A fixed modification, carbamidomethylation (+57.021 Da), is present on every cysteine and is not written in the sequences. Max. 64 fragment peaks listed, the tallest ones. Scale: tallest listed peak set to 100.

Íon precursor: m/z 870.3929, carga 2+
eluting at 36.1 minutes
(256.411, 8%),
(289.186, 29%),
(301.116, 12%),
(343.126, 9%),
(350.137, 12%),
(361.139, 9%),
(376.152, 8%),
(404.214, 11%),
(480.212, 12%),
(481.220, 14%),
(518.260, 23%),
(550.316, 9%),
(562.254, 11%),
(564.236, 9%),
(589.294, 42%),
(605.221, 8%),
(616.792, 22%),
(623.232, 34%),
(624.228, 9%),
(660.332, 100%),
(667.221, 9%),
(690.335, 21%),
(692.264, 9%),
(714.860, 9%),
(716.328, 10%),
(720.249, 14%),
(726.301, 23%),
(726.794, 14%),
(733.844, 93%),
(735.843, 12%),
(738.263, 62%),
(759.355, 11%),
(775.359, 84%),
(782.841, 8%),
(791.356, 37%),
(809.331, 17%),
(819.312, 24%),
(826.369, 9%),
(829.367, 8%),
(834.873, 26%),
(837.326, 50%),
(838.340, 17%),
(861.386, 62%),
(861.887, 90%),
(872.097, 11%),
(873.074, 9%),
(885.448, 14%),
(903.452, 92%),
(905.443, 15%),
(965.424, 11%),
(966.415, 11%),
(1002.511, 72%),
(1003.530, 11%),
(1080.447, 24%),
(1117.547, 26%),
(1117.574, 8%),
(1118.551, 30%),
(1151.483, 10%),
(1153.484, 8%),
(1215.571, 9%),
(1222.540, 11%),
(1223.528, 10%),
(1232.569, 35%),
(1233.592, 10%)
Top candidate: ASDSFDDAKDAVNDAAK
Probability correct: 95%
Could also be: n/a
Molecular formula: C71H110N20O31
Mass error: +3.8 ppm
Explained intensity: 52%
Backbone bonds with an ion: 10 of 16
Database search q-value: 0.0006
Neutral mass: 1738.771 Da
Fragment assignments: 289.19 [y3+], 404.21 [y4+], 518.26 [y5+], 1002.51 [y10+], 1117.55 [y11+], 1232.57 [y12+], 616.79 [y12++], 690.34 [y13++], 733.84 [y14++], 791.36 [y15++], 834.87 [y16++], 361.14 [b4+], 623.23 [b6+], 738.26 [b7+], 1222.54 [b12+], 726.30 [b14++], 1215.57 [y12-NH3+], 782.84 [y15-NH3++], 826.37 [y16-NH3++], 343.13 [b4-H2O+], 605.22 [b6-H2O+], 720.25 [b7-H2O+], 861.39 [p-H2O++], 861.89 [p-NH3++], 301.12 [internal NDA], 350.14 [internal DSF], 1118.55 [y11+ iso1]

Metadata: The sample material stems from Adineta vaga. Sample conditions: material: whole animal soluble protein extract. Proteins were digested with trypsin. Instrument used: timsTOF Pro.